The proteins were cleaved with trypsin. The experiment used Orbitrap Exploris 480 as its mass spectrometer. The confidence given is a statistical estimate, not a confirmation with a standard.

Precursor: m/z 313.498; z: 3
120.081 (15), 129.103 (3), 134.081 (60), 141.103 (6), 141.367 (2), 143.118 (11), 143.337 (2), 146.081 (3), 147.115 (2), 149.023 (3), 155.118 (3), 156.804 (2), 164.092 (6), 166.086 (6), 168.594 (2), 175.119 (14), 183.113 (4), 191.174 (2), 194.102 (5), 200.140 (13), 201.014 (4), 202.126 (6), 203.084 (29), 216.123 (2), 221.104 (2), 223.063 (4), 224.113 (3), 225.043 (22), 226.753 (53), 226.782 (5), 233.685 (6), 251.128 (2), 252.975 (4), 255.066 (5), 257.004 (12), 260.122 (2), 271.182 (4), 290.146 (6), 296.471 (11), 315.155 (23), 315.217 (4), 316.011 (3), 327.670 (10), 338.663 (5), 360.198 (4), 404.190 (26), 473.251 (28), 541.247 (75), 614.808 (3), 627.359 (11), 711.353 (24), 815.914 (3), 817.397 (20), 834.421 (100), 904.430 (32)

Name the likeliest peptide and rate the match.
NLGIHNDR
P(correct): 0.99

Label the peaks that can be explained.
175.119	y1
200.140	a2
290.146	y2
327.670	y5++
404.190	y3
541.247	y4
711.353	y6

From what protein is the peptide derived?
BATXSVMPII8 (A0A1L8D698, Bothrops atrox), residues 335 to 342; the same sequence is also encoded elsewhere (other genes: 2).

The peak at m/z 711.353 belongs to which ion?
The annotation at m/z 711.353 is y6, which stands for the last 6 residues (GIHNDR), charge 1+.